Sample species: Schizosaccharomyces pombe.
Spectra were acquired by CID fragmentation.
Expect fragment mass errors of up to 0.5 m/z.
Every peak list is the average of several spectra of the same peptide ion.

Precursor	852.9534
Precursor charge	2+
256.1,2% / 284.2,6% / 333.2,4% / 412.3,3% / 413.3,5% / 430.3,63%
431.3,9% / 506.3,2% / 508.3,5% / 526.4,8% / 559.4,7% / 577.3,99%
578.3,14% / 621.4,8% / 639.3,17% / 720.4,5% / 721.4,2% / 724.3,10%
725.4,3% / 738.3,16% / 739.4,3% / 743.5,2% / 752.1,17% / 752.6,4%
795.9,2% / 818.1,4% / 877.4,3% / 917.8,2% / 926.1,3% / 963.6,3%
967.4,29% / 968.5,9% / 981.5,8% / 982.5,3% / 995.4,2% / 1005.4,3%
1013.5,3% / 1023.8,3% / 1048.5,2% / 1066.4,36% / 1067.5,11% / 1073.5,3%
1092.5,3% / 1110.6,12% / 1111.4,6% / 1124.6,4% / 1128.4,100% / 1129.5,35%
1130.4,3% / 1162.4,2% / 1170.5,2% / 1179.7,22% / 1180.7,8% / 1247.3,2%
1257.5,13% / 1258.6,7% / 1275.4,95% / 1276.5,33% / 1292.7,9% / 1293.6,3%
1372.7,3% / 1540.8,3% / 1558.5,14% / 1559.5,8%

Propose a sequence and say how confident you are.
* DSPILIVDQFFPWK	high

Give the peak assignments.
y2 333.2, y3-H2O 412.3, y3 430.3, y3 isotope 431.3, b5-H2O 508.3, b5 526.4, y4 577.3, y4 isotope 578.3, b6-H2O 621.4, b6 639.3, b7-H2O 720.4, b7-H2O isotope 721.4, y5 724.3, y5 isotope 725.4, b7 738.3, b7 isotope 739.4, y12++ 752.1, b9-H2O 963.6, y7 967.4, y7 isotope 968.5, b9 981.5, b9 isotope 982.5, y8-H2O 1048.5, y8 1066.4, y8 isotope 1067.5, b10-H2O 1110.6, b10 1128.4, b10 isotope 1129.5, y9-NH3 1162.4, y9 1179.7, y9 isotope 1180.7, b11-H2O 1257.5, b11 1275.4, b11 isotope 1276.5, y10 1292.7, y10 isotope 1293.6, b12 1372.7, b13-H2O 1540.8, b13 1558.5, b13 isotope 1559.5

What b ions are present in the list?
b5, b6, b7, b9, b10, b11, b12 and b13.